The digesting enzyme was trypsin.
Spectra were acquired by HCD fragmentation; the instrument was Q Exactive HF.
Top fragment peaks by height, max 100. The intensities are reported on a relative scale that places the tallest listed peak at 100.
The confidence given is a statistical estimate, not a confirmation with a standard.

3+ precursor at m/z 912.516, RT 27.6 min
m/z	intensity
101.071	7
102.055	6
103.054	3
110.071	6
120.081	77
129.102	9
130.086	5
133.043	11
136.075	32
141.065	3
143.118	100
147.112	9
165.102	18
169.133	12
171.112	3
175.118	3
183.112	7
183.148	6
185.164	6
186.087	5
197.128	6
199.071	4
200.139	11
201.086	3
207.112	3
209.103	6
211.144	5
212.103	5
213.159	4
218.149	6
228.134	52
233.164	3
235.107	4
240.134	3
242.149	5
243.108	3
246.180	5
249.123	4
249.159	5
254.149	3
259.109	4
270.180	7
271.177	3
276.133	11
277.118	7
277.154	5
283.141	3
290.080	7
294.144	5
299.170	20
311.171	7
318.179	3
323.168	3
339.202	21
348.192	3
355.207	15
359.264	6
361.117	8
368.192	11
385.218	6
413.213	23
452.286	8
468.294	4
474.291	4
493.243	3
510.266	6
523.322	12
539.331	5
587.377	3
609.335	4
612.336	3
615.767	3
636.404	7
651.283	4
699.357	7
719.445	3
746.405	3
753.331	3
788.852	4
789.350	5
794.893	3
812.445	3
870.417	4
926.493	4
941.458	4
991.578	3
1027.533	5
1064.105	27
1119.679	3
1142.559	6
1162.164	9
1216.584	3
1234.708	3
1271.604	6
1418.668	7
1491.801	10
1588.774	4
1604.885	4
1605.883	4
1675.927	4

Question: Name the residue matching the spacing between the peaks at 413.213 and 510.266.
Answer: The difference is 97.053, which corresponds to proline (P), residue mass 97.053.

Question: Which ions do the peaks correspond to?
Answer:
mz,ion
143.118,a1
120.081,imm(F)
228.134,b2
1064.105,y20^2
413.213,b4
339.202,internal-PLQ
299.170,b3
169.133,internal-PV-28
523.322,internal-PLQLA
200.139,a2
1491.801,y14
129.102,y1-18
147.112,y1
1162.164,y22^2
452.286,internal-PLQL
270.180,internal-GVI
311.171,internal-NPV
636.404,internal-PLQLAI
101.071,imm(Q)
102.055,imm(E)
510.266,b5
183.148,internal-PL-28
385.218,a4
197.128,internal-PV
359.264,y3
185.164,internal-VI-28
211.144,internal-PL
186.087,internal-AN
212.103,internal-NP
246.180,y2
130.086,y1-17
242.149,internal-LQ
1605.883,y15+i
474.291,y4
213.159,internal-VI
609.335,b6
1604.885,y15
249.123,internal-FT
1675.927,y16
171.112,b1
493.243,b5-17
991.578,y9
243.108,internal-GAN
1119.679,y10
283.141,internal-ANP
201.086,internal-AE
587.377,y5
746.405,y14^2
271.177,a3
1234.708,y11

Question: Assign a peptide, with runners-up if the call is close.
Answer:
1. [Carbamidomethyl]-LGANPVPLQLAIGAEDKFTGVIDLVK - strong

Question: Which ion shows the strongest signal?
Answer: m/z: 143.118 | Ion: a1 | Description: the first residue (L), charge 1+, minus CO